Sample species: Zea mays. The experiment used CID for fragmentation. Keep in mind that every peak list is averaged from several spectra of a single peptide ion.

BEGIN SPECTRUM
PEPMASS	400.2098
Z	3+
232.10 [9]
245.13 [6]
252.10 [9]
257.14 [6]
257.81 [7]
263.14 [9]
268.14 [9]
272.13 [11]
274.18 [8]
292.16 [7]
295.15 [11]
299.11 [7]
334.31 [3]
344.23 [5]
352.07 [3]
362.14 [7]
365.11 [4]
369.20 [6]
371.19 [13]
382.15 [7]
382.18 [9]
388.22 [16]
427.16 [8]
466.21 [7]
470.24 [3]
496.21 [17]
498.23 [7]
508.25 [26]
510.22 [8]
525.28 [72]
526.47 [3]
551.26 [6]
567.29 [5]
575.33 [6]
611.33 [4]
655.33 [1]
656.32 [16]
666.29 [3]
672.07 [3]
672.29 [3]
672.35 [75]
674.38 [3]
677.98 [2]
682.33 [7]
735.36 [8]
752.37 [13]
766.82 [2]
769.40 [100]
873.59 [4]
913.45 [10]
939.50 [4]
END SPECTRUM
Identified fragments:
274.18 → y2 +VR
388.22 → y3 +N
525.28 → y4 +H
263.14 → y4 2+
672.35 → y5 +F
769.40 → y6 +P
939.50 → y8 +GI
371.19 → y3-NH3
508.25 → y4-NH3
655.33 → y5-NH3
752.37 → y6-NH3
299.11 → b3-H2O
656.32 → b6-H2O
245.13 → int(PF)
252.10 → int(HN)
382.18 → int(PFH)
498.23 → int(FHNV)
Suggested sequence: C(+57.02)VGIPFHNVR
Confidence: 0.99
Elemental formula: C53H83N17O13S | Calculated mass: 1197.6077 Da | Protein's organism: Zea mays